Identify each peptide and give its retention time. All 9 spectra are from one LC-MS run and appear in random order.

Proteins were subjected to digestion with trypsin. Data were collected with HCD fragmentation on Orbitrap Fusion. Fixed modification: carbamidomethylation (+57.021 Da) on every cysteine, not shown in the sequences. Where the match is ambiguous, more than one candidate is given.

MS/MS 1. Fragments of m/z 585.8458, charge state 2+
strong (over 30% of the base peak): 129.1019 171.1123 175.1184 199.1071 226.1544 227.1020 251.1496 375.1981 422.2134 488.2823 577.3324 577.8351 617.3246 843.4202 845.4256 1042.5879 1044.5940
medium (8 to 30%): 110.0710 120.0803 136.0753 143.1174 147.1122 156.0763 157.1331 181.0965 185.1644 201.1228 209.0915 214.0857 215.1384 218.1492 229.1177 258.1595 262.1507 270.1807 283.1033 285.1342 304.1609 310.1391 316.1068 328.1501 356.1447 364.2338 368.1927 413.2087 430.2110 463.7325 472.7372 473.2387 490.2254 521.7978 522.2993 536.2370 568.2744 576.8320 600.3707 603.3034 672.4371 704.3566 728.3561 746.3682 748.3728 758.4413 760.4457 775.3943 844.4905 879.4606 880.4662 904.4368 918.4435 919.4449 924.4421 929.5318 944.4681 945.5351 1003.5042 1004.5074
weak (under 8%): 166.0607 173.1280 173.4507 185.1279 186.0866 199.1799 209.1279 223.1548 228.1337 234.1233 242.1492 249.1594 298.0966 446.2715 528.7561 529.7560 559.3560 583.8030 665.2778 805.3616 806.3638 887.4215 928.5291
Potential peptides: {"KPTGDILAISR": "very high, 99%"}
Fragment ions:
y1: 175.1184
b2-NH3: 209.1279
b2: 226.1544
y2: 262.1507
y4: 446.2715
y10 2+: 521.7978
y10 2+ isotope: 522.2993
y5: 559.3560
p-NH3 2+: 577.3324
p-NH3 2+ isotope: 577.8351
y6: 672.4371
y8: 844.4905
y9: 945.5351
y10: 1042.5879
Likely interfering peptide: EPTPEELAER (2+), giving b2 227.1020, y2 304.1609, b3 328.1501, y3 375.1981, y4 488.2823, y5 617.3246, y6 746.3682, y7 843.4202, y8 944.4681
Retention time: 24.9 min

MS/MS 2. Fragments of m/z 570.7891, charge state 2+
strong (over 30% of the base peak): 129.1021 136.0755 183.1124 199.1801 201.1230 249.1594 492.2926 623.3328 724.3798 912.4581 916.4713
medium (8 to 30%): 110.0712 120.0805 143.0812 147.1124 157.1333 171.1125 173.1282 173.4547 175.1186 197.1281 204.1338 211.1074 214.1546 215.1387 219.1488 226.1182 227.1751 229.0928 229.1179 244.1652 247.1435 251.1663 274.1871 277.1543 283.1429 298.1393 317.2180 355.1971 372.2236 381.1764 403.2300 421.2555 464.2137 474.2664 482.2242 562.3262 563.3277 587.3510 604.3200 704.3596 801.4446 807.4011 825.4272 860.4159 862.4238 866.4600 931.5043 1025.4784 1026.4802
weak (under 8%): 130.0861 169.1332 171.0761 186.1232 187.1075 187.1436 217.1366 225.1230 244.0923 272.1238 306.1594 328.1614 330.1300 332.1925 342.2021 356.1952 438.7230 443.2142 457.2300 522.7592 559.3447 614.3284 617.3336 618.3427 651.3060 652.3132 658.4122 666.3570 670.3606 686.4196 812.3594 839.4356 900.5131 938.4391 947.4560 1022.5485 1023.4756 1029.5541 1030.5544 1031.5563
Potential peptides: {"EVSTTMAFVR": "very high, 99%"}
Fragment ions:
imm F: 120.0805
y1: 175.1186
a2: 201.1230
b2-H2O: 211.1074
b2: 229.1179
y2: 274.1871
b3-H2O: 298.1393
y3: 421.2555
y4: 492.2926
y5: 623.3328
y6: 724.3798
y7: 825.4272
y8: 912.4581
Retention time: 35.5 min

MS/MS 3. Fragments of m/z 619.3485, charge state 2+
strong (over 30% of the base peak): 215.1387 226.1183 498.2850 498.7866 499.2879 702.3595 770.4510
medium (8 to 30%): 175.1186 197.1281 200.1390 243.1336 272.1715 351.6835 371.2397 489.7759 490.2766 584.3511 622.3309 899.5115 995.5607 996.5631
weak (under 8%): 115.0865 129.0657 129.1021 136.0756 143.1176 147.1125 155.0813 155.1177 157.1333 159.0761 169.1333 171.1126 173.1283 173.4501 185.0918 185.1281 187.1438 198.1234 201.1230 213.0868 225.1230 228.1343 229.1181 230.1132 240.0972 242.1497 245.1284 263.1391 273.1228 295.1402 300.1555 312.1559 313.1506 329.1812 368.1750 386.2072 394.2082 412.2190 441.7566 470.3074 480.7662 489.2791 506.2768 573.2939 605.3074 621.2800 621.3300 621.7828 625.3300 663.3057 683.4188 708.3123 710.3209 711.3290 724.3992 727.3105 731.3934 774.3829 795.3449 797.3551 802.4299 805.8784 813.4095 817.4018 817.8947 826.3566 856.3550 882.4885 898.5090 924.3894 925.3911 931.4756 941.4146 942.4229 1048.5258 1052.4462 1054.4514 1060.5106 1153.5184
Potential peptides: {"EIPQSVNVVPR": "very high, 99%"}
Fragment ions:
y1: 175.1186
a2: 215.1387
b2-H2O: 225.1230
b2: 243.1336
y2: 272.1715
internal-PQS-H2O: 295.1402
internal-PQS: 313.1506
y3: 371.2397
internal-PQSV: 412.2190
y4: 470.3074
y9-H2O 2+: 489.2791
y9-NH3 2+: 489.7759
y9-NH3 2+ isotope: 490.2766
y9 2+: 498.2850
y9 2+ isotope: 498.7866
y9 2+ 2nd isotope: 499.2879
y5: 584.3511
internal-PQSVNV: 625.3300
y6: 683.4188
y7: 770.4510
y8: 898.5090
y9: 995.5607
y9 isotope: 996.5631
Retention time: 33.2 min

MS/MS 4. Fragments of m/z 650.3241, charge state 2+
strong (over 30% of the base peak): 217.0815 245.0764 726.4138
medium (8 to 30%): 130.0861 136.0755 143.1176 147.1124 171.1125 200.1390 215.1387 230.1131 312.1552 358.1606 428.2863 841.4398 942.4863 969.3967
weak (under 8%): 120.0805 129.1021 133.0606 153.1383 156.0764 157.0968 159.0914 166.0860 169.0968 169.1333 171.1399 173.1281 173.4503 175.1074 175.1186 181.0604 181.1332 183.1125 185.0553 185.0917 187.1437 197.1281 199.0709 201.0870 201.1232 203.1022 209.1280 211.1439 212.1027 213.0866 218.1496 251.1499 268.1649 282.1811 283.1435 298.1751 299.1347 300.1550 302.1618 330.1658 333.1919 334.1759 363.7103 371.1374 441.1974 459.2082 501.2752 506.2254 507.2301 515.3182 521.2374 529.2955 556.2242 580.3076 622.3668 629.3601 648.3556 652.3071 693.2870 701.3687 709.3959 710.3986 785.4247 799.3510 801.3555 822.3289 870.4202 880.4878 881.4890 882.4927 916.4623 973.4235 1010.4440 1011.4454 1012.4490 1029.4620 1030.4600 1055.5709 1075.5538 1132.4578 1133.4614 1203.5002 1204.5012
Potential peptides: {"DELTDPNSPLAK": "very high, 99%"}
Fragment ions:
y1-H2O: 129.1021
y1-NH3: 130.0861
y1: 147.1124
internal-SP-CO: 157.0968
internal-SP: 185.0917
internal-LT-CO: 187.1437
internal-LT-H2O: 197.1281
y2-H2O: 200.1390
y2-NH3: 201.1232
internal-PL: 211.1439
internal-PN: 212.1027
internal-DP: 213.0866
internal-LT: 215.1387
a2: 217.0815
y2: 218.1496
b2: 245.0764
internal-PLA: 282.1811
internal-SPL: 298.1751
internal-PNS: 299.1347
a3: 330.1658
b3: 358.1606
y7 2+: 363.7103
y4: 428.2863
b4-H2O: 441.1974
b4: 459.2082
y5: 515.3182
b5-H2O: 556.2242
internal-PNSPLA: 580.3076
y6: 629.3601
y7: 726.4138
y8: 841.4398
y9: 942.4863
y10: 1055.5709
Retention time: 31.2 min

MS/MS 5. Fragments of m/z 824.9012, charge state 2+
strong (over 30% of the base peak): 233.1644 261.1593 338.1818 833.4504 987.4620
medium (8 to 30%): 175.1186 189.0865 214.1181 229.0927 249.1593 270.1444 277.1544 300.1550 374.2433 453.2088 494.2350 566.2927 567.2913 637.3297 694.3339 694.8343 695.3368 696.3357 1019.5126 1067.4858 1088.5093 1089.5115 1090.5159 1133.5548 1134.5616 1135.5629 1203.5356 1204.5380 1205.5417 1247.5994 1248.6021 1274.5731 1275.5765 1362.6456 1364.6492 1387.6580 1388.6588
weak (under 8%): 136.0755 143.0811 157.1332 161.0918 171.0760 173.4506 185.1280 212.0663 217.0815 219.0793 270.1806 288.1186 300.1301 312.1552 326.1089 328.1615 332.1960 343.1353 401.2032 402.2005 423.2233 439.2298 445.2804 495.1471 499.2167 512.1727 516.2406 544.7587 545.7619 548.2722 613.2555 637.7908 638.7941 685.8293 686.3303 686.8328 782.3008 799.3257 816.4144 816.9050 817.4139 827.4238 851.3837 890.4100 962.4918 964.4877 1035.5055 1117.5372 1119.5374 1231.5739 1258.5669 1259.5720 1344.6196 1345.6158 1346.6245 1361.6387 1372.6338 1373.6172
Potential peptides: {"STVNNNGEPVALDYR": "very high, 99%"}
Fragment ions:
imm Y: 136.0755
a2: 161.0918
b2-H2O: 171.0760
y1: 175.1186
b2: 189.0865
b3-H2O: 270.1444
internal-ALD: 300.1550
internal-VNN: 328.1615
y2: 338.1818
internal-NNN: 343.1353
b4: 402.2005
y3: 453.2088
b5-NH3: 499.2167
b5: 516.2406
y4: 566.2927
b6-NH3: 613.2555
y5: 637.3297
b8-NH3: 799.3257
y7: 833.4504
y8: 962.4918
y9: 1019.5126
y10: 1133.5548
y11: 1247.5994
y11 isotope: 1248.6021
y12-NH3: 1344.6196
y12-NH3 isotope: 1345.6158
y12-NH3 2nd isotope: 1346.6245
y12: 1361.6387
y12 isotope: 1362.6456
Retention time: 32.6 min

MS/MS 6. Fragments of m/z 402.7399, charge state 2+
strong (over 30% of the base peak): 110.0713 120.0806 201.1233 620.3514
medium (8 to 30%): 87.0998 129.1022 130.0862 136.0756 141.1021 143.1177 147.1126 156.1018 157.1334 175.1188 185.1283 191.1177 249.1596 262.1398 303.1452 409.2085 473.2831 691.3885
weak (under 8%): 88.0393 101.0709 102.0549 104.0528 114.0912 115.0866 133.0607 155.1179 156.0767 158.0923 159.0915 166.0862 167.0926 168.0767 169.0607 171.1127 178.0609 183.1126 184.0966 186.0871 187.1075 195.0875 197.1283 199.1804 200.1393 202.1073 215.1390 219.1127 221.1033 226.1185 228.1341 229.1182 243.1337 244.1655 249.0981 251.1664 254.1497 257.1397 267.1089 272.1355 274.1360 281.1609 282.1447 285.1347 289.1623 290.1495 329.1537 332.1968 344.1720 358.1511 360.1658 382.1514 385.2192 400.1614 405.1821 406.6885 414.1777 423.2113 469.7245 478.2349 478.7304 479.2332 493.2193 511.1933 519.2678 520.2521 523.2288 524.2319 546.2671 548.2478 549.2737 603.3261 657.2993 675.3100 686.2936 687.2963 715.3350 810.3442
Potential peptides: {"LAFALNR": "very high, 98%"}
Fragment ions:
imm F: 120.0806
a2: 157.1334
y1-NH3: 158.0923
y1: 175.1188
b2: 185.1283
y2-NH3: 272.1355
y2: 289.1623
internal-AFA: 290.1495
b3: 332.1968
b4-H2O: 385.2192
y4: 473.2831
y5-NH3: 603.3261
y5: 620.3514
y6: 691.3885
Retention time: 33.7 min

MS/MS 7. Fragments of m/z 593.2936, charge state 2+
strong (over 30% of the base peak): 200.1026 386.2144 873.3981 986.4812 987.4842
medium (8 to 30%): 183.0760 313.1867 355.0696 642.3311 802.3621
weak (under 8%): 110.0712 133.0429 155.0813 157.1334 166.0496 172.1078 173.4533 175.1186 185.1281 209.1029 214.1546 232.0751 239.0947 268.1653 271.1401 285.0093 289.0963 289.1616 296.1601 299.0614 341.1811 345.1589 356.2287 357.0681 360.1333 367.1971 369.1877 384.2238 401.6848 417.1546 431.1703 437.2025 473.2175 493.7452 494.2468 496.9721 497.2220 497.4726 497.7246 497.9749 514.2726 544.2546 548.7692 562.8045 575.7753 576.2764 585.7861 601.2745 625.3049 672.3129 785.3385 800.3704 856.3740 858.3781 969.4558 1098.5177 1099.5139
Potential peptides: {"AQIACQQPNR": "very high, 99%"}
Fragment ions:
imm C(cam): 133.0429
internal-IA-CO: 157.1334
a2: 172.1078
y1: 175.1186
b2-NH3: 183.0760
internal-IA: 185.1281
b2: 200.1026
internal-AC: 232.0751
internal-CQ: 289.0963
y2: 289.1616
b3-NH3: 296.1601
b3: 313.1867
internal-IAC: 345.1589
a4: 356.2287
internal-ACQ: 360.1333
b4-NH3: 367.1971
y3-NH3: 369.1877
b4: 384.2238
y3: 386.2144
y6 2+: 401.6848
internal-CQQ: 417.1546
y7 2+: 437.2025
internal-QIAC: 473.2175
y8 2+: 493.7452
y4: 514.2726
b5: 544.2546
y5-NH3: 625.3049
y5: 642.3311
b6: 672.3129
y6-NH3: 785.3385
b7: 800.3704
y6: 802.3621
y7-NH3: 856.3740
y7: 873.3981
y8-NH3: 969.4558
y8: 986.4812
y8 isotope: 987.4842
Retention time: 10.3 min

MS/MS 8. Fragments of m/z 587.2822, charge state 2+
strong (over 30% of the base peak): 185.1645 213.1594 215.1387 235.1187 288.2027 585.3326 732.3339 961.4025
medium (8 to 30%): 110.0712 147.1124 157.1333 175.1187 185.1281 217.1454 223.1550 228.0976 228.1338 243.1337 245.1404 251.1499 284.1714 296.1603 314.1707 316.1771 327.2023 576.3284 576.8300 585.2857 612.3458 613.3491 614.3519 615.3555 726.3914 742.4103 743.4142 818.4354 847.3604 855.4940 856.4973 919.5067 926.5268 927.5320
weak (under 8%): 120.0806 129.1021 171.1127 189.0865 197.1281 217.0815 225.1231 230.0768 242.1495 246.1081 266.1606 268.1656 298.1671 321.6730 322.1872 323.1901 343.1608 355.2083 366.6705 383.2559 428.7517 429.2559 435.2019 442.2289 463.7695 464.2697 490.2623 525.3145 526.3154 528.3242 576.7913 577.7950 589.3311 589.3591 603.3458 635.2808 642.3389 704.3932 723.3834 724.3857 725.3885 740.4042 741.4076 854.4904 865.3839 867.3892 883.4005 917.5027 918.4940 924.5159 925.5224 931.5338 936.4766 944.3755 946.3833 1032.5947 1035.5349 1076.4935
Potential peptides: {"VINDPAEMER": "very high, 99%"}
Fragment ions:
y1: 175.1187
a2: 185.1645
b2: 213.1594
b3: 327.2023
internal-IND: 343.1608
y6 2+: 366.6705
y3: 435.2019
b4: 442.2289
y5: 635.2808
y6: 732.3339
y7: 847.3604
y8-NH3: 944.3755
y8: 961.4025
Retention time: 21.1 min

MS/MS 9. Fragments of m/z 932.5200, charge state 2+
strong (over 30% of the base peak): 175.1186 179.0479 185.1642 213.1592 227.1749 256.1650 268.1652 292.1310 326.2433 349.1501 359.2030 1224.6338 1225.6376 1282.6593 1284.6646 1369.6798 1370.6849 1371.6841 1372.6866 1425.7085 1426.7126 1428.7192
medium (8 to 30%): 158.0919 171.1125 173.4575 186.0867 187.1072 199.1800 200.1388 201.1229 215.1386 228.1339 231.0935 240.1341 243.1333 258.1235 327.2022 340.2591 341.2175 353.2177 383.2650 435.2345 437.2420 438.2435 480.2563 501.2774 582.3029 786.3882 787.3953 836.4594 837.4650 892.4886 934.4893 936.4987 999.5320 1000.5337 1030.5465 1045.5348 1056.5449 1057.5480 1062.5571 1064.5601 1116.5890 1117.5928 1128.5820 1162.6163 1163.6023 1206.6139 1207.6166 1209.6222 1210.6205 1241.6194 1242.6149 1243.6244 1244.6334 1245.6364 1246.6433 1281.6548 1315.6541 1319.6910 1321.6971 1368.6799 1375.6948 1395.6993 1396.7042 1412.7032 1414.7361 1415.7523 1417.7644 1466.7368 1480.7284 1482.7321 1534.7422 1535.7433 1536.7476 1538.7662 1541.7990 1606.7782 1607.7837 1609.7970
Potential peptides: {"VLILGSGPAGYTAAIYAAR": "very high, 99%"}
Fragment ions:
y1-NH3: 158.0919
y1: 175.1186
a2: 185.1642
b2: 213.1592
internal-AAI: 256.1650
internal-AGY: 292.1310
b3: 326.2433
internal-LIL: 340.2591
y4: 480.2563
y8: 836.4594
y9: 999.5320
y9 isotope: 1000.5337
y10: 1056.5449
y10 isotope: 1057.5480
y12-H2O: 1206.6139
y12-NH3: 1207.6166
y12: 1224.6338
y12 isotope: 1225.6376
y13: 1281.6548
y13 isotope: 1282.6593
y14: 1368.6799
y15: 1425.7085
y15 isotope: 1426.7126
Retention time: 73.3 min